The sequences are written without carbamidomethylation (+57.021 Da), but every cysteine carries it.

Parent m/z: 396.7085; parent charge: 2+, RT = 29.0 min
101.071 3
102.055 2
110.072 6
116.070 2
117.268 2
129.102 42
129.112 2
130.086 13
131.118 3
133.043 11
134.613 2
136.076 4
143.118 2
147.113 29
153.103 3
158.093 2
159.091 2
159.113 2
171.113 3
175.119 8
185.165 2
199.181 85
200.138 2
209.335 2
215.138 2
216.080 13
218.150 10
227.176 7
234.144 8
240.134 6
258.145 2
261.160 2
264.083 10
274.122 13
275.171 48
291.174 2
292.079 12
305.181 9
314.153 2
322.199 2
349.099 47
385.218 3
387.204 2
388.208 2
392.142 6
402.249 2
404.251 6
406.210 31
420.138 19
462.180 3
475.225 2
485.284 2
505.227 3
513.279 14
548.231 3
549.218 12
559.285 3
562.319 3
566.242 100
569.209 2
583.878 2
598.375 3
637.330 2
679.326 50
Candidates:
1. IICMGAK	near certain, 99%
PTMs: only the fixed ones
Chemical formula: C33H61N9O9S2
Matched intensity: 78%
Bond coverage: 6 of 6
Source protein: Gamma-glutamylcyclotransferase (GGCT, O75223)
Order taken from the database: none
Ions assigned: 566.242: y5 | 199.181: a2 | 679.326: y6 | 275.171: y3 | 349.099: int CMG | 129.102: y1-18 | 406.210: y4 | 147.113: y1 | 420.138: int CMGA | 130.086: y1-17 | 274.122: int IC | 292.079: int CM | 549.218: y5-17 | 133.043: imm. C(cam) | 264.083: int CM-28 | 218.150: y2 | 227.176: b2 | 258.145: y3-17 | 200.138: y2-18 | 387.204: b3
Looks chimeric with: IRDQLSAVASK [z=3] - 234.144: y2 | 305.181: y3 | 385.218: b3 | 404.251: y4 | 513.279: b4 | 562.319: y6

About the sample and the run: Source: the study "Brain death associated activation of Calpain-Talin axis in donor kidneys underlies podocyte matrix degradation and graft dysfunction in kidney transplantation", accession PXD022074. The sample originates from Homo sapiens. Sample details: run type: fraction series; material: kidney cortex biopsy, pooled; fraction: gel slice 20. Digestion was done with trypsin. Instrument used: Q Exactive HF.